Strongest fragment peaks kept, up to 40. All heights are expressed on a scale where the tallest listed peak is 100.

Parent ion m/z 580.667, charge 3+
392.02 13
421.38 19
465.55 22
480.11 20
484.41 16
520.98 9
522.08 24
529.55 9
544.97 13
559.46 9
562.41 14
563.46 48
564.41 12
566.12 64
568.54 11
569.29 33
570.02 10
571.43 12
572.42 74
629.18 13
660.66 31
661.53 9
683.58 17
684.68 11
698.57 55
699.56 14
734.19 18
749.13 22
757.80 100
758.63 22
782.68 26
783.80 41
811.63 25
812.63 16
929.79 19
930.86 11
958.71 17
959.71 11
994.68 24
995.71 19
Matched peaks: {"y_13++": 757.80, "y_5": 698.57, "b_14++": 783.80, "b_12++": 660.66, "b_8": 782.68, "y_6": 811.63, "b_10++": 522.08, "b_9++": 465.55, "y_7++": 480.11, "y_3": 421.38, "b_9": 929.79, "b_13++": 734.19, "b_7": 683.58, "y_7": 958.71, "y_6 iso1": 812.63, "b_5": 484.41, "y_5 iso1": 699.56, "b_8++": 392.02, "y_10++": 629.18, "y_7 iso1": 959.71, "b_9 iso1": 930.86, "b_11-H2O++": 570.02, "y_8++": 529.55}
Rank 1: IITGVAQVFLNYFVR
Assignment confidence: 99%
PTMs: none
Molecular formula: C84H130N20O20
Calculated mass: 1738.9770 Da
Bonds covered: 9 of 14
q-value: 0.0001
Measured neutral mass: 1738.979 Da
Order taken from the database: T3-V5, A6-Q7, N11-Y12

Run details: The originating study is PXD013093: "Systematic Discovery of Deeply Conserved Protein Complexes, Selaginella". In terms of species, the sample is from Selaginella moellendorffii. Sample conditions: run type: fraction series; material: green tissue; extract: native protein extract, size exclusion chromatography; fraction: SEC fraction 26. Digested with trypsin. Measured on Orbitrap Fusion Lumos. Fragment tolerance: 0.5 m/z.